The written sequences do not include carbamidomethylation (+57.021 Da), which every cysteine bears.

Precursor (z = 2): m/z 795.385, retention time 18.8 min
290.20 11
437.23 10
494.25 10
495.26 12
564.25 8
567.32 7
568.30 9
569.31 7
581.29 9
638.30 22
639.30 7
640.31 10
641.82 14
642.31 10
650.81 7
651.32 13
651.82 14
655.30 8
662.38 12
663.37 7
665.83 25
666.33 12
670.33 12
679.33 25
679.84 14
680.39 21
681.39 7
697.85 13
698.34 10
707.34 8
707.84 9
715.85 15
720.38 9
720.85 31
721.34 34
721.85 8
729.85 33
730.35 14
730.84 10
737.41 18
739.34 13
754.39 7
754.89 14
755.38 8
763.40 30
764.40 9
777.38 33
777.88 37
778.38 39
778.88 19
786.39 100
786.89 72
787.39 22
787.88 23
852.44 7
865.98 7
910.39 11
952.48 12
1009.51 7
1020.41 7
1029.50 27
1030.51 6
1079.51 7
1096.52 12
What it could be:
1) QLTHSLGGGTGSGM(ox)GTL [0.99]
Calculated mass: 1588.7515 Da | Explained intensity: 34% | Bonds covered: 10 of 16 | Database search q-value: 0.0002 | Measured neutral mass: 1588.755 Da | Order not fixed by the main ion series: Q1-S5, G15-T16
What each peak is: {"y3": 290.20, "y4": 437.23, "y5": 494.25, "y6-NH3": 564.25, "b5": 567.32, "y6": 581.29, "y7": 638.30, "y7 isotope": 639.30, "b14 2+": 650.81, "b6-H2O": 662.38, "b7-NH3": 720.38, "b16 2+": 729.85, "b7": 737.41, "y8": 739.34, "b8-NH3": 777.38, "precursor-H2O 2+": 786.39, "y11": 910.39, "b10": 952.48, "b11": 1009.51, "b12-NH3": 1079.51, "b12": 1096.52}

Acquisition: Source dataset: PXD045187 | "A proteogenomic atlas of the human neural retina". The sample was taken from Homo sapiens. Sample conditions: material: neural retina; clinical group: healthy (no visual impairment). Cleaved with chymotrypsin. The data come from timsTOF Pro 2. Expect fragment mass errors of up to 0.5 m/z.